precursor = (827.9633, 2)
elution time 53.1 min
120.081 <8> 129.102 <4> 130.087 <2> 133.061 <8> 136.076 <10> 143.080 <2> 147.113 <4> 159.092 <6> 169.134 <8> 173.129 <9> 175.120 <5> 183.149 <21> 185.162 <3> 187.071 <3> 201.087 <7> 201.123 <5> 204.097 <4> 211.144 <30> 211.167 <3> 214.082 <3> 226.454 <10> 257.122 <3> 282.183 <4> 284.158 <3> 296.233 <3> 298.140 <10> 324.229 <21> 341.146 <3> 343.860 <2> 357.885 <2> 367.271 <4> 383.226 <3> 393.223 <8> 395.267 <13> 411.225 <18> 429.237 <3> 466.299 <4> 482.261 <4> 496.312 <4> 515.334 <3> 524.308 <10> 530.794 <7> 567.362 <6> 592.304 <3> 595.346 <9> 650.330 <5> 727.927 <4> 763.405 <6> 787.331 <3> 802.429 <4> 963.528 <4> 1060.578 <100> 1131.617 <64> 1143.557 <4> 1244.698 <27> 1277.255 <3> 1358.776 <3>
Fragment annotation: 1060.578: y10, 1131.617: y11, 211.144: int. PL, 1244.698: y12, 324.229: int. PLI, 183.149: int. PL-CO, 411.225: b4, 395.267: int. PLIA, 524.308: b5, 298.140: b3, 595.346: b6, 173.129: int. SI-CO, 393.223: y3, 120.081: Imm-F, 201.087: b2, 530.794: y10++, 763.405: y7, 201.123: int. SI, 650.330: y6, 175.120: y1, 282.183: int. IAP, 727.927: y14++, 963.528: y9, 482.261: y9++, 496.312: a5, 383.226: a4, 187.071: int. AD, 143.080: int. AA
Peptide matches: {"AEPLIAPSILAADFAR": "near certain, 99%"}
PTMs: none | Calculated mass: 1653.9090 Da | Precursor error: +1.8 ppm | Share of listed intensity explained: 77% | Bonds covered: 10 of 15 | Observed mass: 1653.912 Da | Order not fixed by the main ion series: A1-E2, S8-I9, A11-D13, F14-A15

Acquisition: The sample: organism: Mycobacterium smegmatis; material: cell lysate immunoprecipitate; treatment: anti-FLAG pull-down; time: 12 h growth. Proteins were cut into peptides with trypsin. Instrument: orbitrap; fragmentation: HCD.